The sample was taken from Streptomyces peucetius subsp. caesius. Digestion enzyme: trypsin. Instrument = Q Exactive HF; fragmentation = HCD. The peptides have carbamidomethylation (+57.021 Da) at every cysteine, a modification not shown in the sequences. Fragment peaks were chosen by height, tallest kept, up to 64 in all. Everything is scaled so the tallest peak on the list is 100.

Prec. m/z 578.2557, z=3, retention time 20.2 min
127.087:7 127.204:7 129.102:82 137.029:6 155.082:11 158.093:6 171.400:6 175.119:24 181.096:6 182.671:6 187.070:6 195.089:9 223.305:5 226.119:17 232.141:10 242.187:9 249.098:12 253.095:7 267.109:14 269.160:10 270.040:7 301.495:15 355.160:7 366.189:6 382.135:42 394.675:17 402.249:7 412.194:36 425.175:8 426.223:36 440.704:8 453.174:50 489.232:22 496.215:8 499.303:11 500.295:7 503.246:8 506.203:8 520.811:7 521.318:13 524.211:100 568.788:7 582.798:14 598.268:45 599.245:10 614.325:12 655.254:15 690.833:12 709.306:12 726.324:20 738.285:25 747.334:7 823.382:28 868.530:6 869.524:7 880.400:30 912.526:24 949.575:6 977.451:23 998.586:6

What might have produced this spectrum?
[+42.0106]-SHDAAMTPGPQGDGHGR (prob. 0.99)

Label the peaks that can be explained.
127.087: internal-PG-CO | 155.082: internal-PG | 158.093: y1-NH3 | 175.119: y1 | 187.070: internal-DA | 195.089: internal-GH | 226.119: internal-PQ | 232.141: y2 | 249.098: b2-H2O | 253.095: internal-HD | 267.109: b2 | 382.135: b3 | 412.194: y8(2+) | 425.175: a4 | 426.223: y4 | 440.704: y9(2+) | 453.174: b4 | 489.232: y10(2+) | 496.215: a5 | 506.203: b5-H2O | 524.211: b5 | 598.268: y6 | 655.254: b6 | 709.306: y7-NH3 | 726.324: y7 | 738.285: b7-H2O | 823.382: y8 | 880.400: y9 | 977.451: y10